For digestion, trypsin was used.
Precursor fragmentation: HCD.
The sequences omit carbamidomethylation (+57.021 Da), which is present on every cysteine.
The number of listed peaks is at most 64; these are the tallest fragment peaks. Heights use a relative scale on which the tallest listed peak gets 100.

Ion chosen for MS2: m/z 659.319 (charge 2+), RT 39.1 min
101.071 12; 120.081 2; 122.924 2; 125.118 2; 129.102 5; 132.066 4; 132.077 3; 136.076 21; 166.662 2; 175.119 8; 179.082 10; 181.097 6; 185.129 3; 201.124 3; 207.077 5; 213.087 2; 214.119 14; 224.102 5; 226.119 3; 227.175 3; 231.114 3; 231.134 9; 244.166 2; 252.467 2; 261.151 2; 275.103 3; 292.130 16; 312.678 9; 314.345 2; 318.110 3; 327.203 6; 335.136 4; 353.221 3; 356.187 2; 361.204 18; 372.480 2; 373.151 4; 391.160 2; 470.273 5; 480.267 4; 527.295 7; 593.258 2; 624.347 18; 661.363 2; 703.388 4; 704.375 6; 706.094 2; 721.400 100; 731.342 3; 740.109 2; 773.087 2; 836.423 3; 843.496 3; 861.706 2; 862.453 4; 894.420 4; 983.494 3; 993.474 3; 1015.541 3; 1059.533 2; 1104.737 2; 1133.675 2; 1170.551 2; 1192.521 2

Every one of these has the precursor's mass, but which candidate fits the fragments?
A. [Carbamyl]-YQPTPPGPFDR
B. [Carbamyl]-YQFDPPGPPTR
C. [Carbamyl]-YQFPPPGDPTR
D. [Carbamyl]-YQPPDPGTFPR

B.

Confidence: secure, 99%
Peak labels: 175.119 y(1) +R | 470.273 y(4) +PPT | 527.295 y(5) +G | 624.347 y(6) +P | 312.678 y(6)(2+) | 721.400 y(7) +P | 361.204 y(7)(2+) | 836.423 y(8) +D | 983.494 y(9) +F | 207.077 b(1) +[Carbamyl]-Y | 335.136 b(2) +Q | 703.388 y(7)-H2O | 704.375 y(7)-NH3 | 318.110 b(2)-NH3 | 179.082 a(1) | 213.087 int(DP) | 391.160 int(QFD) | 101.071 immonium Q | 120.081 immonium F | 136.076 immonium Y